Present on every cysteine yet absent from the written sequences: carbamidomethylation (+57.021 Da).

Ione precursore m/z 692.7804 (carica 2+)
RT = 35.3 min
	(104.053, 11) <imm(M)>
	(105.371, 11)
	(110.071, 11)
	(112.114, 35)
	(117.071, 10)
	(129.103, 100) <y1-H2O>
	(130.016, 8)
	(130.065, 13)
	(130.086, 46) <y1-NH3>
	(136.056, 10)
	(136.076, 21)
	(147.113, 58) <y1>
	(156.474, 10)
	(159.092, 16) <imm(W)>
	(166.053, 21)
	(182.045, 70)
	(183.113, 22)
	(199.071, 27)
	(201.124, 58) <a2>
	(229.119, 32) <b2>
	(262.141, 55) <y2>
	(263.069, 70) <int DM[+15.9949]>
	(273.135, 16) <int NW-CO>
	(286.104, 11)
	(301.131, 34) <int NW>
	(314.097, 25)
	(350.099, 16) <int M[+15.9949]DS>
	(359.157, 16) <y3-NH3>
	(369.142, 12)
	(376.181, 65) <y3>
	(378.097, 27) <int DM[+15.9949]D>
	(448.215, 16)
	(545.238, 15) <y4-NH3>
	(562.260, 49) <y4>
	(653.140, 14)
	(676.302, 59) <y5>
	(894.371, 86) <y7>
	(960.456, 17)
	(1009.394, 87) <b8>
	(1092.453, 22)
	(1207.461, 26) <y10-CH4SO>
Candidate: IDM[+15.9949]DSMNWNDK [99%]
Molecular formula: C56H85N15O22S2; Monoisotopic mass: 1383.5435 Da; Matched intensity: 71%; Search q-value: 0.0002; Protein: Galactose/glucose-binding lipoprotein (mglB, S5ZXP6); Residues: 52-62

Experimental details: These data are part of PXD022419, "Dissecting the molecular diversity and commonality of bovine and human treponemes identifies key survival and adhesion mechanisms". Conditions of this sample: organism: Treponema pedis; material: cell pellet. Protease for the digest: trypsin. Analysis was carried out on Q Exactive.